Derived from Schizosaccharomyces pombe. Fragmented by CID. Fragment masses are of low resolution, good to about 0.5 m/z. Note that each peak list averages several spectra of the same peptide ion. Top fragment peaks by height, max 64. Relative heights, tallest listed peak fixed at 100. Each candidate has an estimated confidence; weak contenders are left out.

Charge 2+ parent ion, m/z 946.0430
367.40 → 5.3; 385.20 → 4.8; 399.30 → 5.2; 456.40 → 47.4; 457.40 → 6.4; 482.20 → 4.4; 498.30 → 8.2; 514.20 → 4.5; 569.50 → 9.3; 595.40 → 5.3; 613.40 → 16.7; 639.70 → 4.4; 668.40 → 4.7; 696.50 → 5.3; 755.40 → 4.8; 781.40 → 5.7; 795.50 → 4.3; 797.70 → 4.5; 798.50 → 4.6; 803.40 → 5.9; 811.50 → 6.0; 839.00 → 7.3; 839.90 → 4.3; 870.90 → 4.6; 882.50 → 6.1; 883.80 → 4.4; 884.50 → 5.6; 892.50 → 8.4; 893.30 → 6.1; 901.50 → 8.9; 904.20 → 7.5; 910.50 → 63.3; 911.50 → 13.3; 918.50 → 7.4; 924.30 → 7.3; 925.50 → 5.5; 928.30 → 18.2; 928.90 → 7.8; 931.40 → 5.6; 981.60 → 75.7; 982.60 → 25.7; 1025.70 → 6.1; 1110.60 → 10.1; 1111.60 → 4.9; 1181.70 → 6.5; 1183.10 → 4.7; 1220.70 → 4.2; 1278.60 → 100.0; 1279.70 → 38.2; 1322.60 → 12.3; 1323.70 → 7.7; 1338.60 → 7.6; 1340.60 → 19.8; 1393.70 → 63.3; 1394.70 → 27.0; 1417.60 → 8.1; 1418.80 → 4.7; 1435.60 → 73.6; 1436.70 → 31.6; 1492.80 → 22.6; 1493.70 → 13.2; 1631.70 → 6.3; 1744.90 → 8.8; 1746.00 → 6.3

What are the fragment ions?
  456.40 y4
  569.50 y5
  668.40 y6
  755.40 y7
  884.50 y8
  981.60 y9
  1110.60 y10
  1181.70 y11
  1278.60 y12
  1393.70 y13
  1492.80 y14
  803.40 y15^2+
  839.00 y16^2+
  399.30 b4
  498.30 b5
  613.40 b6
  781.40 b8
  910.50 b9
  1322.60 b13
  1435.60 b14
  1744.90 b17
  595.40 b6-H2O
  892.50 b9-H2O
  1417.60 b14-H2O
  882.50 a9
  457.40 y4 isotope
  911.50 b9 isotope
  982.60 y9 isotope
  1111.60 y10 isotope
  1279.70 y12 isotope
  1323.70 b13 isotope
  1394.70 y13 isotope
  1436.70 b14 isotope
  1493.70 y14 isotope
  1746.00 b17 isotope

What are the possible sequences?
ITAIVDPAEPESVIPVIK
Certainty: almost certain, 99%

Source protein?
Probable hydroxyacylglutathione hydrolase glo2 (glo2, Q9UT36), residues 29 to 46.

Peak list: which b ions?
b4, b5, b6, b8, b9, b13, b14 and b17.

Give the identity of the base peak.
The peak at m/z 1278.60 belongs to y12, i.e. the last 12 residues (PAEPESVIPVIK), charge 1+.